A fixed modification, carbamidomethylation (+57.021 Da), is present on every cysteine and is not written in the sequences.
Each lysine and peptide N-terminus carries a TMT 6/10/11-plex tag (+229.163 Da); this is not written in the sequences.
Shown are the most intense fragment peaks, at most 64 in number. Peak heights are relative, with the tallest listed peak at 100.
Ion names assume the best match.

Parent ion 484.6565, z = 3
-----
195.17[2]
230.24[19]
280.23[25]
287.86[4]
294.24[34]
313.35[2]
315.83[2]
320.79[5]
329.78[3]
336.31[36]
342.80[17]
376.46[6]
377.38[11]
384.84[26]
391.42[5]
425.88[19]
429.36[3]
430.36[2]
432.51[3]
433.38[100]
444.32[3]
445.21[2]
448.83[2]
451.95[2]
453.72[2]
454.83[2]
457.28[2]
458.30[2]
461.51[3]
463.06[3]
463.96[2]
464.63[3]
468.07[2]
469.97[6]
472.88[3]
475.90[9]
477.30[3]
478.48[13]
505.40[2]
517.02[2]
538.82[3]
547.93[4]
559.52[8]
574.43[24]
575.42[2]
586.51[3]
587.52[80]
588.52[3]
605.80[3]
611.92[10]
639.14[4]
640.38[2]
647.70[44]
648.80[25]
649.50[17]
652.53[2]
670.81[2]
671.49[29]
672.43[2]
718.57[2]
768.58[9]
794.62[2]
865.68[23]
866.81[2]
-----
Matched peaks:
477.30,y2
574.43,y3
287.86,y3(2+)
671.49,y4
336.31,y4(2+)
768.58,y5
384.84,y5(2+)
865.68,y6
433.38,y6(2+)
587.52,b1
294.24,b1(2+)
342.80,b2(2+)
391.42,b3(2+)
559.52,a1
575.42,y3 M+1
588.52,b1 M+1
672.43,y4 M+1
866.81,y6 M+1
Likeliest peptide: KPPPPTK
Posterior probability: 99%
Mods: only the fixed ones
Molecular formula: C60[13C]12H121N12[15N]3O15
Bonds covered: 5 of 6
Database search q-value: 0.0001
Protein's organism: Homo sapiens
Neutral mass: 1450.948 Da
Residues the ladder does not order: T6-K7

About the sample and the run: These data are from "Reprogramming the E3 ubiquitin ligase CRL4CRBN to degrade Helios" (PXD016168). Taxonomy: Homo sapiens. Proteolysis: trypsin. MS2 spectra: CID, acquired on Orbitrap Fusion Lumos. Low-resolution MS/MS; allow 0.5 m/z on fragment masses.